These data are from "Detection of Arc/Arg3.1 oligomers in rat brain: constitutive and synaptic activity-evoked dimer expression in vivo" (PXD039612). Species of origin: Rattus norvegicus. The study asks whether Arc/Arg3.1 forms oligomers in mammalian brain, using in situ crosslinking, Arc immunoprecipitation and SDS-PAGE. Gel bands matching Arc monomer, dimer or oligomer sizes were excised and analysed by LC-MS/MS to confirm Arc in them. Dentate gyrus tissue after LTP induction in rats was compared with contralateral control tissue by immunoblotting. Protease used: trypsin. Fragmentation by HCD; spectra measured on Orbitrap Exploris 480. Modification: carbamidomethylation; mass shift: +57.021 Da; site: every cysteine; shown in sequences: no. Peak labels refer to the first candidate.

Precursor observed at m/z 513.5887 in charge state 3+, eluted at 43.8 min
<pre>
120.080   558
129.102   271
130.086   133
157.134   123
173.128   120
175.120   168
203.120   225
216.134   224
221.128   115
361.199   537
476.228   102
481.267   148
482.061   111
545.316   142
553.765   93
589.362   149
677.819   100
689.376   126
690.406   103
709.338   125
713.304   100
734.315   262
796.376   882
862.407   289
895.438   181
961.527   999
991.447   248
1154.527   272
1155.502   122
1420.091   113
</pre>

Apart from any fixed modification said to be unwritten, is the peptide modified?
No modifications to list.

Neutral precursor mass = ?
The value is 1537.744 Da, the product of (m/z − 1.00728) and 3.

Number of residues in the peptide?
Its length is 12 residues.

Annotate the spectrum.
m/z 175.120: y1 +R
m/z 361.199: y2 +W
m/z 476.228: y3 +D
m/z 734.315: y5 +EE
m/z 862.407: y6 +K
m/z 991.447: y7 +E
m/z 1154.527: y8 +Y
m/z 677.819: y10++ +SI
m/z 157.134: a2

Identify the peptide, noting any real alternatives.
LASIYEKEEDWR
Chance of being right: 99%

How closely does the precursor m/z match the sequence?
With a calculated m/z of 513.5877, the error comes to +1.9 ppm.